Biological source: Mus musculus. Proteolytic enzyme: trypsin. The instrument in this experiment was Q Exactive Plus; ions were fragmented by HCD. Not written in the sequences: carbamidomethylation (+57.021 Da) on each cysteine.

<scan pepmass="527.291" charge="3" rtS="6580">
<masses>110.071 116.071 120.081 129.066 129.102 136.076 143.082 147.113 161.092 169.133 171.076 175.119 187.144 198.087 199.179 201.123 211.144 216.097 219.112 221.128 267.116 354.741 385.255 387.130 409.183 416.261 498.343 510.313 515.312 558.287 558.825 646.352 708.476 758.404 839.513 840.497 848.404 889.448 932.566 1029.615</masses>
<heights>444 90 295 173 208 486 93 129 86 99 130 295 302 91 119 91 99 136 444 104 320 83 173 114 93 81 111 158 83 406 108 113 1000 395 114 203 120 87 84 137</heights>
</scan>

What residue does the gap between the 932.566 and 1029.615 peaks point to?
The observed gap, 97.049, agrees with the residue mass of proline (P), 97.053.

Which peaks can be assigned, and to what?
- 175.119: y1
- 385.255: y3
- 498.343: y4
- 708.476: y6
- 354.741: y6^2+
- 932.566: y8
- 1029.615: y9
- 515.312: y9^2+
- 558.825: y10^2+
- 129.066: b2
- 216.097: b3
- 198.087: b3-H2O
- 211.144: internal PL
- 409.183: internal SPSH
- 110.071: imm(H)
- 120.081: imm(F)

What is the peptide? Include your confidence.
{"GASTFSPSHPLLPLR": "99%"}